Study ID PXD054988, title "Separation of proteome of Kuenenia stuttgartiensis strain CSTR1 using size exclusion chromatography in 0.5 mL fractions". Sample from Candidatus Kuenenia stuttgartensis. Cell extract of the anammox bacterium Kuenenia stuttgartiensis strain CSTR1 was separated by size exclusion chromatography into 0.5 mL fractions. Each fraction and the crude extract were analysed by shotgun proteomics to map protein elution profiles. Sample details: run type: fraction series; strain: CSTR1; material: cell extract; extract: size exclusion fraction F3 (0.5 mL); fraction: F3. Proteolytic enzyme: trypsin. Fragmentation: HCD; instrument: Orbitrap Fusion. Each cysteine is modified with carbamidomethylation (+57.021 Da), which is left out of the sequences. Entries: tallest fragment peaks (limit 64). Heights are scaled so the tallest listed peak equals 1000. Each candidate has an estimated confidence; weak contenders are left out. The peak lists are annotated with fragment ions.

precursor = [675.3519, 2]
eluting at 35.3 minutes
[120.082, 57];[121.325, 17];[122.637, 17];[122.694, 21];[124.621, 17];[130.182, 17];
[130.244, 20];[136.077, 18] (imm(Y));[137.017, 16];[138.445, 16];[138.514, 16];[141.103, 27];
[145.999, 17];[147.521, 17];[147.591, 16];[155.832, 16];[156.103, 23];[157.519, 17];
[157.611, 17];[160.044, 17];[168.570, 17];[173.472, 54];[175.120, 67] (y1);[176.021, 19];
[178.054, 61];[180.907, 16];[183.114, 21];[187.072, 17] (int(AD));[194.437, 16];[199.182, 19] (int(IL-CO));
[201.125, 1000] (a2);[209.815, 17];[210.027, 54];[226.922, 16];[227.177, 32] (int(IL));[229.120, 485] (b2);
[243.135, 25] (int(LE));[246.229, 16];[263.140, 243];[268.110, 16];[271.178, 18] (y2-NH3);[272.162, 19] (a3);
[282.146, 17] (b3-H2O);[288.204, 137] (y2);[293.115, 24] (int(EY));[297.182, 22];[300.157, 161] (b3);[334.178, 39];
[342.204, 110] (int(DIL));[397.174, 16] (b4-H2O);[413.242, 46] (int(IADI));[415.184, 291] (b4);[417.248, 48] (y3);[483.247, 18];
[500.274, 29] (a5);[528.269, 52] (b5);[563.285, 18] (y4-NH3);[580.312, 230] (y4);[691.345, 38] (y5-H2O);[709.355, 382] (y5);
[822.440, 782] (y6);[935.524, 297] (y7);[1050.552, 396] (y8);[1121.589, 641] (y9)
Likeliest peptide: DIADILEYELR, probability 99%
PTMs: none
Elemental formula: C60H96N14O21
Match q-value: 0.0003
Protein: Putative Xaa-Pro aminopeptidase (X-Pro aminopeptidase aminopeptidase P II) (pepP, Q1Q0S3)
Species: Kuenenia stuttgartiensis
Measured neutral mass: 1348.689 Da